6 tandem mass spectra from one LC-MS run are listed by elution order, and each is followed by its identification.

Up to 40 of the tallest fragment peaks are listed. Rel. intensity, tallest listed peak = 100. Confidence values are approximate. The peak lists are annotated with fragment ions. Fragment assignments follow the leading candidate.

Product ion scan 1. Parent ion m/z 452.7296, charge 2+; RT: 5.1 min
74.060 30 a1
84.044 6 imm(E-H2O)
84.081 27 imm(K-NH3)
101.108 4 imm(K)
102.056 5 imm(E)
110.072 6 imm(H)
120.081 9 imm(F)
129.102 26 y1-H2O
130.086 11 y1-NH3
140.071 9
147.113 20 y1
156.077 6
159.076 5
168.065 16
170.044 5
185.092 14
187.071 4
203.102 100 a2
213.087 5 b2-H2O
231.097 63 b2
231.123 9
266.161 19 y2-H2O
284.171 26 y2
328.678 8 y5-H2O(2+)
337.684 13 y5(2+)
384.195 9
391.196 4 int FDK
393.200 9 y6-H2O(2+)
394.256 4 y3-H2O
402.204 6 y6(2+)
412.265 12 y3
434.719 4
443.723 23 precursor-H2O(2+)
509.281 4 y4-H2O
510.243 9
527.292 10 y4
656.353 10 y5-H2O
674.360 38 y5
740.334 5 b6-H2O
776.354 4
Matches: {"TEFDKHK": "confident"}
Modifications: none; Cleavages seen: 6 of 6; Protein: Isocitrate dehydrogenase [NADP], mitochondrial (IDH2, Q04467); Organism: Bos taurus; Neutral mass: 903.445 Da; Residues the ladder does not order: none

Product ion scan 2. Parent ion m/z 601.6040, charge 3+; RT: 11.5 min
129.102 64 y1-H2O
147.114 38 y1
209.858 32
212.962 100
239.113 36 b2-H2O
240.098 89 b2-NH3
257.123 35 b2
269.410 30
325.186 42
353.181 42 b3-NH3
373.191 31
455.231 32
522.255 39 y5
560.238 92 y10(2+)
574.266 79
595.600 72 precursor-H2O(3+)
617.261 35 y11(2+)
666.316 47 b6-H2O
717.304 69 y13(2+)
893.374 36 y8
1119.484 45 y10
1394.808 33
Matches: {"QQIAENPESM(ox)HSSSNK": "fairly confident"}
Modifications: oxidation on M10; Cleavages seen: 7 of 15; Protein: RAB23, member RAS onco family (RAB23, A0AAA9SLN0); Organism: Bos taurus; Neutral mass: 1801.790 Da; Residues the ladder does not order: A4-E5, P7-E8, S9-H11, S12-N15

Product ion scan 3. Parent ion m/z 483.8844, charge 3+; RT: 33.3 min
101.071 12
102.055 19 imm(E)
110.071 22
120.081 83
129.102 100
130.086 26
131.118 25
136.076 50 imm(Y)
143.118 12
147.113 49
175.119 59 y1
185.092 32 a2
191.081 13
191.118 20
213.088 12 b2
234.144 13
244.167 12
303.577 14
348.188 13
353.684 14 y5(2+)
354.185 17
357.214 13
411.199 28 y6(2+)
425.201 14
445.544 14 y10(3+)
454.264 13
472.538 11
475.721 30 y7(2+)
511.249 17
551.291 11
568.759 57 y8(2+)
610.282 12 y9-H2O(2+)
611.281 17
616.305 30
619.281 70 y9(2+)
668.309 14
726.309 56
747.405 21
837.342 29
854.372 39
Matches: {"DPTWEDRYPDR": "confident"}
Modifications: none; Cleavages seen: 7 of 10; Protein: All-trans-retinol 13,14-reductase (RETSAT, E1BDK9); Organism: Bos taurus; Neutral mass: 1448.631 Da; Residues the ladder does not order: R7-D10
Another precursor seems to contribute: IQDWYDK (2+, m/z 484.23): y1 147.113, y3 425.201, y4 611.281, y5 726.309, y6 854.372

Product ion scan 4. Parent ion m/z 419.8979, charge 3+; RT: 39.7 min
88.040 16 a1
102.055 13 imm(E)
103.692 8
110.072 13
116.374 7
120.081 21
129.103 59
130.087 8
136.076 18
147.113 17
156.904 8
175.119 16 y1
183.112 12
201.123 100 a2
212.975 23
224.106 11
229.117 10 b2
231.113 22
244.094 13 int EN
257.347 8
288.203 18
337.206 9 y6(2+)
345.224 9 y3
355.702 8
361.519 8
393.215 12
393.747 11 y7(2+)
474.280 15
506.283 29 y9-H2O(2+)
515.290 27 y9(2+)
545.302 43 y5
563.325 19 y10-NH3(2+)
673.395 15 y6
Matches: {"DLENLKAEVAR": "confident"}
Modifications: none; Cleavages seen: 6 of 10; Protein: Clustered mitochondria protein homolog (CLUH, A0A3Q1LJJ5); Organism: Bos taurus; Neutral mass: 1256.672 Da; Residues the ladder does not order: D1-L2, E3-N4, A7-E8, V9-A10

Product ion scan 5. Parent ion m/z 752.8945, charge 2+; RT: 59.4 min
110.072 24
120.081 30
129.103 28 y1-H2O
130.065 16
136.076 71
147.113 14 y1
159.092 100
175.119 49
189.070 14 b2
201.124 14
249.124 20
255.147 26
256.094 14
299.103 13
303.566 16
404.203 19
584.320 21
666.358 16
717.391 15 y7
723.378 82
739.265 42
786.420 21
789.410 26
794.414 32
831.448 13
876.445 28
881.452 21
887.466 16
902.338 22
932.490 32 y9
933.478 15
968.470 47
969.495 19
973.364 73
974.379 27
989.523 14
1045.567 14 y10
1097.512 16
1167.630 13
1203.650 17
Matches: {"GMLSAITNAVQNTGK": "fairly confident"}
Modifications: none; Cleavages seen: 5 of 14; Protein: Family with sequence similarity 114 member A1 (FAM114A1, A0A3Q1NHI6); Organism: Bos taurus; Neutral mass: 1503.774 Da; Residues the ladder does not order: G1-M2, L3-A5, T7-N8, A9-G14

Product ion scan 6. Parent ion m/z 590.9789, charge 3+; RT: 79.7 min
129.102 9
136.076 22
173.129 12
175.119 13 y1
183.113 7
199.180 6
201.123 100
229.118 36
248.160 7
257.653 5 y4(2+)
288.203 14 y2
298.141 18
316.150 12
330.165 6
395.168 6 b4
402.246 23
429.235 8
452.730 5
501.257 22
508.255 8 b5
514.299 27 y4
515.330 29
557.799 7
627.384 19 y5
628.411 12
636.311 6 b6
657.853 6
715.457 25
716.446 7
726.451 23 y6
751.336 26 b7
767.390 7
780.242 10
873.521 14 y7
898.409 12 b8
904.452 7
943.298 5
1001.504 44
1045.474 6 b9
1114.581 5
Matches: {"HAADLQDFFVLPELR": "confident"}
Modifications: none; Cleavages seen: 10 of 14; Protein: Sorting nexin family member 21 (SNX21, A0AAA9TPI9); Organism: Bos taurus; Neutral mass: 1769.915 Da; Residues the ladder does not order: H1-D4, P12-E13

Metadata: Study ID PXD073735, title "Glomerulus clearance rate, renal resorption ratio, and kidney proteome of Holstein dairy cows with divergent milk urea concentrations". Sample organism: Bos taurus. Digestion protease: trypsin. Instrument | Q Exactive HF.